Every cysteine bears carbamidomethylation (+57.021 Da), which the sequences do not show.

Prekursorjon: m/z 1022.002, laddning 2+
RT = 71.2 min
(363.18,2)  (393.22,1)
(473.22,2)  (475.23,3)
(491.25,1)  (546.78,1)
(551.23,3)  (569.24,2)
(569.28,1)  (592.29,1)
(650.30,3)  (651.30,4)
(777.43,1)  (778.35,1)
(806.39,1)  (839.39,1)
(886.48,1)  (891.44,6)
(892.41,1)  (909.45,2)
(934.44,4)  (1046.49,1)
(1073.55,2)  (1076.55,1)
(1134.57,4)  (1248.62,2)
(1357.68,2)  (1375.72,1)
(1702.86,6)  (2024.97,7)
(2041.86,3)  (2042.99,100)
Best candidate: EPNPMVQLSIQDVTQESK [near certain, 99%]
Modifications: none | Monoisotopic mass: 2041.9990 Da | Source protein: Extended synaptotagmin-1 (ESYT1, A0AAF6DMB5) | Location: 512-529 | Taxon: Bos taurus | Residues the ladder does not order: E1-N3, P4-M5, Q7-L8, S9-I10, D12-V13, E16-K18
Fragment ions:
- 363.18: y3
- 491.25: y4
- 592.29: y5
- 806.39: y7
- 934.44: y8
- 1134.57: y10
- 1375.72: y12
- 1702.86: y15
- 569.24: b5
- 909.45: b8
- 1357.68: y12-H2O
- 551.23: b5-H2O
- 650.30: b6-H2O
- 778.35: b7-H2O
- 891.44: b8-H2O
- 892.41: b8-NH3
- 2042.99: prec

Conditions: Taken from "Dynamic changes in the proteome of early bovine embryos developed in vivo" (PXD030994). The material is from Bos taurus. Proteolysis: trypsin. Spectra were acquired on timsTOF Pro.